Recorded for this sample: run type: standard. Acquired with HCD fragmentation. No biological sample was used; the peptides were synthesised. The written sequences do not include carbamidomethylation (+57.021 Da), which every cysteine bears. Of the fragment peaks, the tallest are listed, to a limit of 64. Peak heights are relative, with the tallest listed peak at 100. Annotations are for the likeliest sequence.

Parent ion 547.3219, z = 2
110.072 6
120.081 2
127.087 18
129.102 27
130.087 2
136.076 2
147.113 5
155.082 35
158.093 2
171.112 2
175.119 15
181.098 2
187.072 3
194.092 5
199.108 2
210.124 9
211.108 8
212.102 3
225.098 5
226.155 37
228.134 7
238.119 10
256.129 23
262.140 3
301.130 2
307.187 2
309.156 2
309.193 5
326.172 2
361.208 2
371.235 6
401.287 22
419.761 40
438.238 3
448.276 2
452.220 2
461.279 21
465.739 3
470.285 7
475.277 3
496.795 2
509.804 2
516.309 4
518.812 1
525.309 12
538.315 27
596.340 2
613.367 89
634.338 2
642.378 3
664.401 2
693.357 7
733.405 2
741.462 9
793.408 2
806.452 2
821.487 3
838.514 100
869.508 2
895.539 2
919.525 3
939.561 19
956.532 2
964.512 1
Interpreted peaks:
y1 175.12
y3 401.29
y4 516.31
y5 613.37
y5++ 307.19
y6 741.46
y6++ 371.24
y7 838.51
y7++ 419.76
y8 939.56
y8++ 470.29
y9++ 518.81
b2 155.08
b3 256.13
b7 693.36
b9 919.53
y1-NH3 158.09
y5-NH3 596.34
y7-NH3 821.49
y8-H2O++ 461.28
y9-H2O++ 509.80
b3-H2O 238.12
a2 127.09
a3 228.13
parent-H2O++ 538.32
int(PT-CO) 171.11
int(PT-H2O) 181.10
int(PT) 199.11
int(PK) 226.16
int(PDL) 326.17
int(PKPD) 438.24
int(PKPDLL) 664.40
Peptide call: GPTPKPDLLR
Reliability: confident, 99%
Modifications: none; Theoretical neutral mass: 1092.6291 Da; Bonds covered: 8 of 9; Precursor neutral mass: 1092.629 Da; Residues whose order the peaks leave open: none